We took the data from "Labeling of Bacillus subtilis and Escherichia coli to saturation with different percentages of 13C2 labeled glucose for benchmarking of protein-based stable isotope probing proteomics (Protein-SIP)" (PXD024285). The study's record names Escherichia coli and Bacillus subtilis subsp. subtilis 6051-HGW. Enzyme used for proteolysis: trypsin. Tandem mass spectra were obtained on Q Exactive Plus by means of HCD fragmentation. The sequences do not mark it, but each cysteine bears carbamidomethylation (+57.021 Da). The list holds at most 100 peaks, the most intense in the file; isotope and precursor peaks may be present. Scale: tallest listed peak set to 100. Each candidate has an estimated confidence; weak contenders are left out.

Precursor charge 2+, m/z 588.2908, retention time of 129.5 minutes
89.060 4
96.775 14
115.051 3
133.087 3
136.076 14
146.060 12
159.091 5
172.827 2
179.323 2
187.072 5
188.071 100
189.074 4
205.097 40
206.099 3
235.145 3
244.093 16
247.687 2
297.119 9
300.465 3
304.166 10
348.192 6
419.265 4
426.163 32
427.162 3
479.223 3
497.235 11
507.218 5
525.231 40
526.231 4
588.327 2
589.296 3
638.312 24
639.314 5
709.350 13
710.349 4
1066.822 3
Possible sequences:
1. [Gln->pyro-Glu]-QAGGEVLAYVW - 99%
Calculated mass: 1174.5659 Da
Mass error: +1.0 ppm
Matched intensity: 60%
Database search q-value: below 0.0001
Protein's organism: Bacillus subtilis
Order taken from the database: Q1-G4
Interpreted peaks:
205.097  y1 +W
304.166  y2 +V
297.119  b4
426.163  b5 +E
525.231  b6 +V
638.312  b7 +L
709.350  b8 +A
507.218  b6-H2O
497.235  a6
115.051  internal GG
187.072  internal GE
244.093  internal GGE
348.192  internal LAY
136.076  imm. Y
159.091  imm. W
206.099  y1 isotope
427.162  b5 isotope
526.231  b6 isotope
639.314  b7 isotope
710.349  b8 isotope